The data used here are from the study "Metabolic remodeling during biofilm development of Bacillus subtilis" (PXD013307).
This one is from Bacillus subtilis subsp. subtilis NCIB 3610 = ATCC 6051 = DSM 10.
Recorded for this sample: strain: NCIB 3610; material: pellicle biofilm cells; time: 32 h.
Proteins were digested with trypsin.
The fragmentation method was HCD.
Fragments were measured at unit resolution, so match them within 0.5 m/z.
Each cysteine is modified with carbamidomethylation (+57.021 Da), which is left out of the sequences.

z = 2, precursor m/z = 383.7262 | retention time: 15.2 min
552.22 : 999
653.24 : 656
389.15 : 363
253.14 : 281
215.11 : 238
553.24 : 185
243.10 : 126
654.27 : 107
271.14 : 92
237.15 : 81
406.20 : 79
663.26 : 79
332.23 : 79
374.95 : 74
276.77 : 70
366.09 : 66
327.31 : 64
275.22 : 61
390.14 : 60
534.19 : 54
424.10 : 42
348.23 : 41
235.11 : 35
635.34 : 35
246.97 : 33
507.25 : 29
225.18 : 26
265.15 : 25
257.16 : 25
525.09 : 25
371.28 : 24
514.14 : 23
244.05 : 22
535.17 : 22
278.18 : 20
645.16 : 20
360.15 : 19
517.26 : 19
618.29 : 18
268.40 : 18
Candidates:
#1 LTYGGKK - high
Modified residues: none; Formula: C35H59N9O10; Calculated monoisotopic mass: 765.4385 Da; Cleavages seen: 5 of 6; Source protein: Aspartate aminotransferase (aspB, P53001); Location: 208-214; Species: Bacillus subtilis; Observed mass: 765.438 Da
Peak annotations: [(275.22, "y2"), (332.23, "y3"), (389.15, "y4"), (552.22, "y5"), (653.24, "y6"), (215.11, "b2"), (257.16, "y2-H2O"), (635.34, "y6-H2O"), (360.15, "b3-H2O"), (390.14, "y4 iso1"), (553.24, "y5 iso1"), (654.27, "y6 iso1")]